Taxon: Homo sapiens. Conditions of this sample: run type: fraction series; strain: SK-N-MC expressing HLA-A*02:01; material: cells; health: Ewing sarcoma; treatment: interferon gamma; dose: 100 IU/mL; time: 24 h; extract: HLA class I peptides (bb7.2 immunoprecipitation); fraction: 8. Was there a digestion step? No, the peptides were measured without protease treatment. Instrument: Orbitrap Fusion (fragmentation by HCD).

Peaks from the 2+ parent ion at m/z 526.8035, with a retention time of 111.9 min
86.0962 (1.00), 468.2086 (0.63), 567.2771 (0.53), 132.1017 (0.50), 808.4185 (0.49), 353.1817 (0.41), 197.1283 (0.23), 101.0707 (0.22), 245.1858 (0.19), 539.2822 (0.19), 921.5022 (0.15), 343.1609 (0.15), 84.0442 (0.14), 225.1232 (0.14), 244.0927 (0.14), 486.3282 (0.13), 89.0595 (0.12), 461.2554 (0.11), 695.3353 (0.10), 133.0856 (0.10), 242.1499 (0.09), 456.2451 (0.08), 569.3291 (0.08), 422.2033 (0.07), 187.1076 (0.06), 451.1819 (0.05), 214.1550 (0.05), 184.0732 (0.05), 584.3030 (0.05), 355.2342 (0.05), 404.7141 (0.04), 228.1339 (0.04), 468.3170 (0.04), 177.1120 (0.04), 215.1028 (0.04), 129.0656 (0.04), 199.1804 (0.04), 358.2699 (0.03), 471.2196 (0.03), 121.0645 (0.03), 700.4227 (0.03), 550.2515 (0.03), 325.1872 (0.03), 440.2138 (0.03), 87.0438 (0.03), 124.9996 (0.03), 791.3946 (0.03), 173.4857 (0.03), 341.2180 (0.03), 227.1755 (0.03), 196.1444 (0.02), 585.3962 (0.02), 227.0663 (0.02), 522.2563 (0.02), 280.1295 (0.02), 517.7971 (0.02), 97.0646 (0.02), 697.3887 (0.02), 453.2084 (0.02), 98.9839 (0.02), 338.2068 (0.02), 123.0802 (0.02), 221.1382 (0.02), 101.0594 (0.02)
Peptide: [-17.0265]-QLQDVQILL - 99%
Mods: cyclisation to pyroglutamate on the N-terminus
Mass error: +1.0 ppm
Matched intensity: 85%
Bonds covered: 7 of 8
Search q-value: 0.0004
From protein: UBX domain-containing protein 2B (UBXN2B, Q14CS0)
Neutral mass: 1051.592 Da
Peaks accounted for: 132.1017 (y1), 245.1858 (y2), 358.2699 (y3), 486.3282 (y4), 585.3962 (y5), 700.4227 (y6), 225.1232 (b2), 353.1817 (b3), 468.2086 (b4), 567.2771 (b5), 695.3353 (b6), 808.4185 (b7), 921.5022 (b8), 227.1755 (y2-H2O), 468.3170 (y4-H2O), 451.1819 (b4-NH3), 550.2515 (b5-NH3), 791.3946 (b7-NH3), 84.0442 (a1), 197.1283 (a2), 325.1872 (a3), 440.2138 (a4), 539.2822 (a5), 517.7971 (parent-H2O^2), 187.1076 (int DV-CO), 214.1550 (int LQ-CO), 215.1028 (int DV), 228.1339 (int VQ), 242.1499 (int LQ), 244.0927 (int QD), 341.2180 (int VQI), 343.1609 (int QDV), 355.2342 (int QIL), 456.2451 (int LQDV), 471.2196 (int QDVQ), 86.0962 (imm. L/I), 101.0707 (imm. Q)